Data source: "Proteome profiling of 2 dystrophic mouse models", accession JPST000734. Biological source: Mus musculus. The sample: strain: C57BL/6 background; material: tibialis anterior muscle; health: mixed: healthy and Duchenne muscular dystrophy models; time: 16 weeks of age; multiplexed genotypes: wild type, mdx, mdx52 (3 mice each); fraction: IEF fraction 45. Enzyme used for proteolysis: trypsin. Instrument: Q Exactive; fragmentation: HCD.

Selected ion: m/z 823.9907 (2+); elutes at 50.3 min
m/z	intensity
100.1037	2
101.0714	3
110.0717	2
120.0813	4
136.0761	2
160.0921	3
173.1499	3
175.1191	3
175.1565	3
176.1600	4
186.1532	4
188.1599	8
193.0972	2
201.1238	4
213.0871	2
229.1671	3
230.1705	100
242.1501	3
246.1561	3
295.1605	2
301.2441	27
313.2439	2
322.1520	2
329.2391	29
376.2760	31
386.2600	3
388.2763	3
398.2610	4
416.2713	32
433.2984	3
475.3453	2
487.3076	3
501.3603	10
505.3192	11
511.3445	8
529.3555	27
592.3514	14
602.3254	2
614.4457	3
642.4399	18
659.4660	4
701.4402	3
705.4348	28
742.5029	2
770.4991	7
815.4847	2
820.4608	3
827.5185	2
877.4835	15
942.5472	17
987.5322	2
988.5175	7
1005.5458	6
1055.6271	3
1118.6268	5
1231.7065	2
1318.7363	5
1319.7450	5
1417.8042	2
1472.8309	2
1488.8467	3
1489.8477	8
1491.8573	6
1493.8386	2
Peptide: [TMT6plex]-VSLLQGDLSEK[TMT6plex] - almost certain, 99%
Elemental formula: C67[13C]8H129N15[15N]2O23 | Calculated monoisotopic mass: 1645.9656 Da | Mass error: +0.7 ppm | Intensity explained: 82% | Bond coverage: 10 of 10 | Taxon: Mus musculus | Precursor neutral mass: 1645.967 Da | Residues whose order the peaks leave open: none
Marked peaks:
101.0714,imm Q
201.1238,SL internal
230.1705,tag ion
242.1501,LQ internal
301.2441,a1
329.2391,b1
376.2760,y1
388.2763,a2
398.2610,b2-18
416.2713,b2
487.3076,y2-18
501.3603,a3
505.3192,y2
511.3445,b3-18
529.3555,b3
592.3514,y3
614.4457,a4
642.4399,b4
705.4348,y4
742.5029,a5
770.4991,b5
815.4847,precursor-17^2+
820.4608,y5
827.5185,b6
877.4835,y6
942.5472,b7
987.5322,y7-18
988.5175,y7-17
1005.5458,y7
1055.6271,b8
1118.6268,y8
1231.7065,y9
1318.7363,y10
1319.7450,y10 iso1